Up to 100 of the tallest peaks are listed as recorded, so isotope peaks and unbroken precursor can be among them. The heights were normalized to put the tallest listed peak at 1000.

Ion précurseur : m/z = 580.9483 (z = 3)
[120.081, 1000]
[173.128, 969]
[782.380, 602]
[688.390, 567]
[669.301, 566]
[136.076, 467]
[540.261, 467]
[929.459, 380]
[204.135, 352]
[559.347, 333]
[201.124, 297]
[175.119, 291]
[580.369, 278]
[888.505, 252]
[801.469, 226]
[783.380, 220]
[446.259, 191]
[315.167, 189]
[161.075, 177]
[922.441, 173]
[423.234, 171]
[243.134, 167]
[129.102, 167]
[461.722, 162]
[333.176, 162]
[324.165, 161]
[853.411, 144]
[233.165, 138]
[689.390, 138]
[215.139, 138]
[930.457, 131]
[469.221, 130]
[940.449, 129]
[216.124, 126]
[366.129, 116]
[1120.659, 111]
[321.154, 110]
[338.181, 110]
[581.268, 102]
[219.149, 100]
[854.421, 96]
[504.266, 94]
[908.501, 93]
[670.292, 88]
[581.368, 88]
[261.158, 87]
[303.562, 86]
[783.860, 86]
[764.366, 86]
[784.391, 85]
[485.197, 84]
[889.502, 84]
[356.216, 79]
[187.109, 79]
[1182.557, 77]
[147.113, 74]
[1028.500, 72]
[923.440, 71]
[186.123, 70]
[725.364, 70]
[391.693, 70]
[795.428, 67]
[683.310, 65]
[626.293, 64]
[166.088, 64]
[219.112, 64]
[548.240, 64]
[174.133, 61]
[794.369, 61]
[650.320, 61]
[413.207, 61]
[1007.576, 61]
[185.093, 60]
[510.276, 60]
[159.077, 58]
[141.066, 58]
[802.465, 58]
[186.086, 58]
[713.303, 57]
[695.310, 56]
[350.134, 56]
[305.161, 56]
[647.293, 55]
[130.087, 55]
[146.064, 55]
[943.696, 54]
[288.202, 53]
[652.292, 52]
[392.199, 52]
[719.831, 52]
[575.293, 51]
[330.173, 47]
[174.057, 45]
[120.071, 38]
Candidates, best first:
#1 SIYSDFVFLEAMYR, 99%
Modifications: none
Monoisotopic mass: 1739.8229 Da
From protein: NADH dehydrogenase [ubiquinone] 1 alpha subcomplex subunit 10, mitochondrial (NDUFA10, P34942)
Order not shown by the fragments: S1-I2, Y3-F6
Matched peaks: 175.119 [y1], 338.181 [y2], 469.221 [y3], 540.261 [y4], 669.301 [y5], 782.380 [y6], 391.693 [y6^2], 929.459 [y7], 1028.500 [y8], 201.124 [b2], 713.303 [b6], 321.154 [y2-NH3], 764.366 [y6-H2O], 548.240 [b5-H2O], 695.310 [b6-H2O], 794.369 [b7-H2O], 173.128 [a2], 215.139 [internal LE-CO], 233.165 [internal FL-CO], 243.134 [internal LE], 261.158 [internal FL], 350.134 [internal SDF], 366.129 [internal YSD], 120.081 [immonium F], 136.076 [immonium Y], 174.133 [a2 M+1], 392.199 [y6^2 M+1], 783.380 [y6 M+1], 784.391 [y6 M+2], 930.457 [y7 M+1]
Likely also present: VSHVSTGGGASLELLEGK (3+), giving 147.113 [y1], 187.109 [b2], 204.135 [y2], 324.165 [b3], 333.176 [y3], 423.234 [b4], 446.259 [y4], 559.347 [y5], 688.390 [y6], 801.469 [y7], 853.411 [b10], 888.505 [y8], 940.449 [b11]

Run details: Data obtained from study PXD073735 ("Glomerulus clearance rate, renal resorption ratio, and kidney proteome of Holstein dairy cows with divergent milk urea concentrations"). The sample is from Bos taurus. Conditions of this sample: strain: German Holstein; material: kidney cortex and medulla; medium: total mixed ration, 15% crude protein. enzyme=trypsin. Mass spectrometer: Q Exactive HF.